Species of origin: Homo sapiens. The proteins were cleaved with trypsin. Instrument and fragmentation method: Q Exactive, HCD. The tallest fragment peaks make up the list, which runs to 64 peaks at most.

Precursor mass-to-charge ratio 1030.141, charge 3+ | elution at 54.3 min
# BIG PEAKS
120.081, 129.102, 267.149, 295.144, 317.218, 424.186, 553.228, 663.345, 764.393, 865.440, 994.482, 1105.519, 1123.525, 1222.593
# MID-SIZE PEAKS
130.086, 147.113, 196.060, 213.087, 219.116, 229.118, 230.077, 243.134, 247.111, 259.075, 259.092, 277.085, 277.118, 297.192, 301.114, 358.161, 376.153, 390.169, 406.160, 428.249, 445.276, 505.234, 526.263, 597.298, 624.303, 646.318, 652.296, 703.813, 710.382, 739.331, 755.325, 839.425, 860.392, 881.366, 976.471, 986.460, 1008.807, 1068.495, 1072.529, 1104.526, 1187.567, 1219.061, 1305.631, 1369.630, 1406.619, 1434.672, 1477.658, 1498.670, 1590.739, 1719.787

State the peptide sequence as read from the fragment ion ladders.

The precursor appears at m/z 1030.141 with charge 3+; its neutral mass is 3087.401 Da.

y ladder (C-terminus first), start = water + proton (19.018):
y1 147.113: +128.095 = K
y3 317.218: +170.105 = a mass that would fit A + V, or G + L/I
y4 445.276: +128.058 = Q
y 663.345: +218.069 = a mass that would fit A + M(+15.99), or M + S
y 764.393: +101.048 = T
y 865.440: +101.047 = T
y 994.482: +129.042 = E
y 1123.525: +129.043 = E
y 1222.593: +99.068 = V
y 1369.630: +147.037 = M(+15.99)
y 1498.670: +129.040 = E
Difference between MH+ and the last y ion: 1589.74 = an unresolved gap

Reading from the N-terminal end, the b series starts at a proton (1.007):
b2 295.144: +294.137 = a mass that would fit F + F
b3 424.186: +129.042 = E
b4 553.228: +129.042 = E
b5 652.296: +99.068 = V
b7 881.366: +229.070 = a mass that would fit D + N
b 1406.619: +525.253 = an unresolved gap
b 1477.658: +71.039 = A
b 1590.739: +113.081 = L/I
b 1719.787: +129.048 = E

From these steps alone: [294.137]EEV[229.070][525.253]ALEM(ox)VEETT[218.069]Q[170.105]K. I and L are not distinguished.

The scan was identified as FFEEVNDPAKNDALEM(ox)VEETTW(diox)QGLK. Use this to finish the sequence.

The gap of 294.137 is FF, calculated 294.137.
The gap of 229.070 is ND, calculated 229.070.
The gap of 525.253 is PAKND, calculated 525.255.
The gap of 218.069 is W(diox), calculated 218.069.
The gap of 170.105 is GL, calculated 170.106.
Whole peptide: calculated 3087.402 Da, measured 3087.401.

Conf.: 0.90
Peaks accounted for:
120.081	Imm-F
129.102	y1-H2O
130.086	y1-NH3
147.113	y1
213.087	int(DP)
219.116	int(M(ox)V-CO)
229.118	int(EV)
230.077	int(ND)
243.134	int(LE)
247.111	int(M(ox)V)
259.075	int(EM(ox)-H2O)
259.092	int(EE)
267.149	a2
277.085	int(EM(ox))
277.118	int(FE)
295.144	b2
297.192	int(PAK)
301.114	int(NDA)
317.218	y3
358.161	int(EEV)
376.153	int(EM(ox)V)
390.169	int(LEM(ox))
406.160	int(FEE)
424.186	b3
428.249	y4-NH3
445.276	y4
526.263	int(PAKND)
553.228	b4
597.298	int(PAKNDA)
624.303	a5
646.318	y5-NH3
652.296	b5
663.345	y5
703.813	b12(2+)
739.331	b13(2+)
764.393	y6
860.392	b15(2+)
865.440	y7
881.366	b7
976.471	y8-H2O
994.482	y8
1008.807	prec-CH4SO(3+)
1072.529	y19-CH4SO(2+)
1104.526	y19(2+)
1105.519	y9-H2O
1123.525	y9
1219.061	y21(2+)
1222.593	y10
1305.631	y11-CH4SO
1369.630	y11
1406.619	b12
1434.672	y12-CH4SO
1477.658	b13
1498.670	y12
1590.739	b14
1719.787	b15